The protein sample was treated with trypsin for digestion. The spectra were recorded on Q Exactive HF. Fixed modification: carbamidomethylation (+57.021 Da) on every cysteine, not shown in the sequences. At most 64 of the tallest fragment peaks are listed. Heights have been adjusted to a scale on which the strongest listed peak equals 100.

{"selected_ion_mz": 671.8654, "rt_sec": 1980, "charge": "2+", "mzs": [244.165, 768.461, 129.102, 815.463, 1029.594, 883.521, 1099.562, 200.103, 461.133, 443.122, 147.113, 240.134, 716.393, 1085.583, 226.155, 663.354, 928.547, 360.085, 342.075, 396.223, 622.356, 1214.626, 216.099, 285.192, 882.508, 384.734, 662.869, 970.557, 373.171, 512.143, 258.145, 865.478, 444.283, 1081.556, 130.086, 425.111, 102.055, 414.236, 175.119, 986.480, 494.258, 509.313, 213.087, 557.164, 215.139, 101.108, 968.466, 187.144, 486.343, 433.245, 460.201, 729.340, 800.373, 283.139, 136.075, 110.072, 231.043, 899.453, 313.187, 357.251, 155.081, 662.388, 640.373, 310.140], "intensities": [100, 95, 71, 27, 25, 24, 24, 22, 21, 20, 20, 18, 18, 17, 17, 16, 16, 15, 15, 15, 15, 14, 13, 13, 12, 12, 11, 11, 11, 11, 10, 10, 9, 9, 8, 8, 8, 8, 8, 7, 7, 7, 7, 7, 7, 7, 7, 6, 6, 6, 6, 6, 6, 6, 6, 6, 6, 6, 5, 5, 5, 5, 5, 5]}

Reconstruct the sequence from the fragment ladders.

Given a precursor m/z of 671.8654 and a charge of 2+, the neutral mass equals 1341.716 Da.

From a start of water plus a proton (19.018), the y ions read from the C-terminal end:
y1 147.113: +128.095 = K
y2 244.165: +97.052 = P
y3 357.251: +113.086 = L/I
y4 444.283: +87.032 = S
y? 883.521: +439.238 = a gap of unknown composition
y? 970.557: +87.036 = S
y? 1085.583: +115.026 = D
y? 1214.626: +129.043 = E
What remains between the final y ion and the whole peptide (MH+)? 128.10 = K

In the b series, reading runs from the N-terminus and begins at a proton (1.007):
b2 258.145: +257.138 = a gap that could be E + K, or R + T
b3 373.171: +115.026 = D
b4 460.201: +87.030 = S
b? 729.340: +269.139 = a gap of unknown composition
b? 800.373: +71.033 = A
b? 899.453: +99.080 = V
b? 986.480: +87.027 = S
b? 1099.562: +113.082 = L/I
From: last b ion; to: whole peptide (MH+ - H2O); difference: 225.15 = a gap that could be K + P

Together the steps give KEDS[gap 269.139]AVSLPK, with each open stretch written as its mass. L is written for L/I.

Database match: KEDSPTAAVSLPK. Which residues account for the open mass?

269.139 = PTA (calculated 269.138)
The peptide's calculated mass is 1341.714 Da.

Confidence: 0.99
Peak identities: 101.108 is a(1), 102.055 is imm E, 129.102 is y(1)-H2O, 130.086 is y(1)-NH3, 147.113 is y(1), 226.155 is y(2)-H2O, 240.134 is b(2)-H2O, 244.165 is y(2), 258.145 is b(2), 357.251 is y(3), 373.171 is b(3), 384.734 is y(8)-H2O++, 444.283 is y(4), 460.201 is b(4), 663.354 is parent-NH3++, 729.340 is b(7), 768.461 is y(8)-H2O, 800.373 is b(8), 883.521 is y(9), 899.453 is b(9), 968.466 is b(10)-H2O, 970.557 is y(10), 986.480 is b(10), 1081.556 is b(11)-H2O, 1085.583 is y(11), 1099.562 is b(11), 1214.626 is y(12)